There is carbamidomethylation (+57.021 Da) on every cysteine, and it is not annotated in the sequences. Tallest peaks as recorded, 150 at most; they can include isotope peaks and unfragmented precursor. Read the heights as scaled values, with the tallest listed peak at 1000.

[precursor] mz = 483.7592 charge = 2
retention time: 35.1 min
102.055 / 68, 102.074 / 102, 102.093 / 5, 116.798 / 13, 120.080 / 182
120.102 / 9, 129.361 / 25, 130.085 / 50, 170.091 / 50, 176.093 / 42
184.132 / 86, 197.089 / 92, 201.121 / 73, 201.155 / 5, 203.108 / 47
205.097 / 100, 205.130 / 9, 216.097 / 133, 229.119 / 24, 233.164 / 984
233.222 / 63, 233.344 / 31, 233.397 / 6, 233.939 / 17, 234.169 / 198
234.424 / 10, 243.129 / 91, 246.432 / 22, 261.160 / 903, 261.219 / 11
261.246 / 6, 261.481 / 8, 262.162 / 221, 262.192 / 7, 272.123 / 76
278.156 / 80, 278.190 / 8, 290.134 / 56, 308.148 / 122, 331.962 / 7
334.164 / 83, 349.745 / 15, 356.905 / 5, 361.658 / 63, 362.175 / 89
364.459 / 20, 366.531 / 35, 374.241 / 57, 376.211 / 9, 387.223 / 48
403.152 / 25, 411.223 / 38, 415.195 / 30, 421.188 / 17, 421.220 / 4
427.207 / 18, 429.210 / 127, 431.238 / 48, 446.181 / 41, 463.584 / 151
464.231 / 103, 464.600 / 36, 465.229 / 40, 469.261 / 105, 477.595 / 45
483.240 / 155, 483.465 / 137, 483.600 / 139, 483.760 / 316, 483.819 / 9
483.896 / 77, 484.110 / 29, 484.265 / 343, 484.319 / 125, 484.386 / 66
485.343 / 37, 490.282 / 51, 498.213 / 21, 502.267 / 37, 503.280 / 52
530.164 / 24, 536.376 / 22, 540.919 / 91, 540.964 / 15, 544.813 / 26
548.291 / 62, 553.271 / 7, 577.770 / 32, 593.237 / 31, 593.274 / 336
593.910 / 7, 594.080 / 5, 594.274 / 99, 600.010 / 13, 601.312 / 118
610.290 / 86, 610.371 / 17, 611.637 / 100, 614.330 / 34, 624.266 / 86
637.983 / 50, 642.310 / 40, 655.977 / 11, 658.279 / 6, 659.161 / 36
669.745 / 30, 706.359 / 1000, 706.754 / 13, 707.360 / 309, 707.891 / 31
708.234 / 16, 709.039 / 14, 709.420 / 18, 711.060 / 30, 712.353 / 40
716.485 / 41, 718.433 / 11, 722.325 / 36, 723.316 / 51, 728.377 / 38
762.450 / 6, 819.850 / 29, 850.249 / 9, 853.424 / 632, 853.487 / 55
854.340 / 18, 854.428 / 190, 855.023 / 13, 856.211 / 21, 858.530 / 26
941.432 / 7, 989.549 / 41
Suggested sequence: IFIEWMK (99%)
Modified residues: none; Monoisotopic mass: 965.5045 Da; Precursor error: -0.6 ppm; Cleavages seen: 5 of 6; Species: Homo sapiens; Order taken from the database: M6-K7
Matched peaks: 278.16: y2; 464.23: y3; 593.27: y4; 706.36: y5; 853.42: y6; 261.16: b2; 374.24: b3; 503.28: b4; 130.09: y1-NH3; 233.16: a2; 483.76: prec^2+; 429.21: internal IEW; 102.06: Imm-E; 120.08: Imm-F; 594.27: y4 13C; 707.36: y5 13C; 854.43: y6 13C

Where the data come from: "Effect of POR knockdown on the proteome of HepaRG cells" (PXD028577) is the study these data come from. organism=Homo sapiens. Conditions of this sample: strain: HepaRG; material: differentiated HepaRG cells. Proteins were subjected to digestion with trypsin. What were the spectra measured on? 6550 iFunnel Q-TOF LC/MS.